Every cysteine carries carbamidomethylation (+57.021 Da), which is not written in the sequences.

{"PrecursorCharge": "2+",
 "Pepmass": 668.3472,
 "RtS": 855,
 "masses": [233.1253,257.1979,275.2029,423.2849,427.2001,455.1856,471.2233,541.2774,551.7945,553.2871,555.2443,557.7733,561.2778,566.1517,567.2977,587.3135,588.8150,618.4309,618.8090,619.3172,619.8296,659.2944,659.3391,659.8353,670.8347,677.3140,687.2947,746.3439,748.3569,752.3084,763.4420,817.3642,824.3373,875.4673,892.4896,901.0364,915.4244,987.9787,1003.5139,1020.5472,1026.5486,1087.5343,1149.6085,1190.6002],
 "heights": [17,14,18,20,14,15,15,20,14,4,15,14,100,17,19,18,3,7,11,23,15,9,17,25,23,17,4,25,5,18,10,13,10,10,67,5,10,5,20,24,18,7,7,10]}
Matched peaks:
892.4896 y7
659.8353 precursor-NH3^2
1020.5472 y8
1003.5139 y8-NH3
275.2029 y2
659.3391 precursor-H2O^2
471.2233 int. ENQV
555.2443 b5-H2O
257.1979 y2-H2O
618.8090 y10^2
763.4420 y6
875.4673 y7-NH3
1149.6085 y9
687.2947 b6
Best hit: VSEQENQVFKK
Confidence: 0.99
Could also be: n/a
Formula: C58H94N16O20; Precursor mass error: -2.4 ppm; Backbone bonds with an ion: 7 of 10; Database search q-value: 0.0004; Protein: GMP reductase (guaC, A5FEF2); Protein positions: 336-346; Species: Flavobacterium johnsoniae; Stretches of unproven order: Q7-F9

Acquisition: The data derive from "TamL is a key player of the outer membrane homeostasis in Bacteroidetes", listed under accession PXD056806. Sample origin: Flavobacterium johnsoniae. Conditions of this sample: medium: CYE medium. Enzyme: trypsin. The instrument in this experiment was timsTOF Pro.